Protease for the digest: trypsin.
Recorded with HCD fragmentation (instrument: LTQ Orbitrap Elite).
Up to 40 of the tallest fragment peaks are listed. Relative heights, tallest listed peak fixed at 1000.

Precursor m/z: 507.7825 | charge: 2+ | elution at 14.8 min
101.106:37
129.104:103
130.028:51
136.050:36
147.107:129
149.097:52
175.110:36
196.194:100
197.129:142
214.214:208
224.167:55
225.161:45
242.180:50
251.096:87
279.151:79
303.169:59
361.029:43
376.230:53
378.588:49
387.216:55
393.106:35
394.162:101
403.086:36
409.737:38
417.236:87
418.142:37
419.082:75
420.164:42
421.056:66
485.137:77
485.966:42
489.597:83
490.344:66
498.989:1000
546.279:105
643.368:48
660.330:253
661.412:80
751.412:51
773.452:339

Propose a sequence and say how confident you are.
* QILNENGVK | 99%

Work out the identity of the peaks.
y1	147.107
y4	417.236
y5	546.279
y6	660.330
y7++	387.216
Imm-K	101.106

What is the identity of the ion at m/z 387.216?
At m/z 387.216: y7++, corresponding to the last 7 residues (LNENGVK), charge 2+.

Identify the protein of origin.
Extracellular solute-binding protein family 1 (Ccel_2112, B8I424, Ruminiclostridium cellulolyticum), residues 348 to 356.

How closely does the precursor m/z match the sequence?
A theoretical m/z of 507.7826 puts the error at -0.1 ppm.

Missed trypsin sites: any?
There are none.